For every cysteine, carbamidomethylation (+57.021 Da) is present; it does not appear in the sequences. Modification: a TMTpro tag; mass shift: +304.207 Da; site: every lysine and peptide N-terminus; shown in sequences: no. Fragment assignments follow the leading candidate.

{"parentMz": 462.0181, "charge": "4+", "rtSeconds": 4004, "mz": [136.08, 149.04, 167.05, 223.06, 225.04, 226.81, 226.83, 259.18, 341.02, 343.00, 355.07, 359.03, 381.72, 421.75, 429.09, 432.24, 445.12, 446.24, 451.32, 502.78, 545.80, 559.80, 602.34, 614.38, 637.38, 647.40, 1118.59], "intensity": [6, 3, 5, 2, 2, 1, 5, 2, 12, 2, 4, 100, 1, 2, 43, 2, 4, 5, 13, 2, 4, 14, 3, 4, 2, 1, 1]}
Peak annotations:
mz,ion
136.08,imm(Y)
381.72,b3 2+
446.24,b4 2+
451.32,y1
502.78,b5 2+
559.80,b6 2+
614.38,y2
1118.59,b6
Putative peptide: WRDEINIYK
Match confidence: 0.99
PTMs: only the fixed ones
Calculated mass: 1844.0442 Da
Precursor mass error: -0.5 ppm
Matched intensity: 18%
Bonds covered: 6 of 8
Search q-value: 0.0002
Protein: Serine protein kinase (prkA, Q6MR70)
Location: 376-384
Neutral mass: 1844.043 Da
Order not fixed by the main ion series: W1-D3

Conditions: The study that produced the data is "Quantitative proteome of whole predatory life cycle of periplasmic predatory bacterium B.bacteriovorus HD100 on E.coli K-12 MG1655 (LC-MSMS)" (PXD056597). Species: Bdellovibrio bacteriovorus HD100. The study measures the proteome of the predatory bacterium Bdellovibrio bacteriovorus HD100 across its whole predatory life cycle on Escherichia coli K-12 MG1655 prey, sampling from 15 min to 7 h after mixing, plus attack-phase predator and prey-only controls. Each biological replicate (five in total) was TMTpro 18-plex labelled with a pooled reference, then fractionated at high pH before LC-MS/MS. Sample conditions: strain: HD100 and K-12 MG1655; material: cell pellet; genotype: wild type; medium: Ca/HEPES buffer. The sample was digested using trypsin. The peptides were measured on Orbitrap Fusion Lumos.